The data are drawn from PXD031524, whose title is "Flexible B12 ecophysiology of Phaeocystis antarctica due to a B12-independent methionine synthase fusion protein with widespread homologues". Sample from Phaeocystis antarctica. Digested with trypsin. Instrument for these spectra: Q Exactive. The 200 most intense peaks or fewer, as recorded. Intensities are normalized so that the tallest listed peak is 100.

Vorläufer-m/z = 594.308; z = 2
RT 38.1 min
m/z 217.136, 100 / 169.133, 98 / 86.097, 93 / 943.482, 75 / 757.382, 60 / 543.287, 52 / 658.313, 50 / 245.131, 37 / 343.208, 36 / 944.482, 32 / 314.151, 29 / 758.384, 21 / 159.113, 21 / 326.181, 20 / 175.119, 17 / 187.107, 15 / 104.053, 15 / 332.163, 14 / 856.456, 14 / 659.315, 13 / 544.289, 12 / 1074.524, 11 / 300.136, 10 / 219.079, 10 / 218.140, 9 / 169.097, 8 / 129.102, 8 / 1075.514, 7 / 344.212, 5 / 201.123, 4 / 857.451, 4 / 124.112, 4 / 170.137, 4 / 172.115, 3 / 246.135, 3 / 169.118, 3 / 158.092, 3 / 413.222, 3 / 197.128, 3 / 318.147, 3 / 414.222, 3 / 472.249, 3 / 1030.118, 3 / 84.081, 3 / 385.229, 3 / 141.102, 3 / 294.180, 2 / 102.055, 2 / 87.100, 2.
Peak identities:
a(2)	217.136
Imm-L/I	86.097
y(9)	943.482
y(7)	757.382
y(5)	543.287
y(6)	658.313
b(2)	245.131
y(3)	343.208
y(9) 13C	944.482
b(3)-H2O	314.151
y(7) 13C	758.384
int. SV-CO	159.113
y(3)-NH3	326.181
y(1)	175.119
int. SV	187.107
Imm-M	104.053
b(3)	332.163
y(8)	856.456
y(6) 13C	659.315
y(5) 13C	544.289
y(10)	1074.524
int. MSV-H2O	300.136
int. MS	219.079
a(2) 13C	218.140
int. PA	169.097
y(3) 13C	344.212
y(8) 13C	857.451
b(2) 13C	246.135
y(1)-NH3	158.092
b(4)-H2O	413.222
int. MSV	318.147
y(4)	472.249
int. PA-CO	141.102
Imm-E	102.055
Imm-L/I 13C	87.100
Top candidate: IMSVVDAEPAR - firm
Calculated mass: 1186.6016 Da
Matched intensity: 84%
Cleavages seen: 9 of 10
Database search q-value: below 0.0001
Protein match: Uncharacterized protein (PANT1444_LOCUS19374, A0A7S0NE89)
Protein positions: 60-70
Species: Phaeocystis antarctica
Precursor neutral mass: 1186.601 Da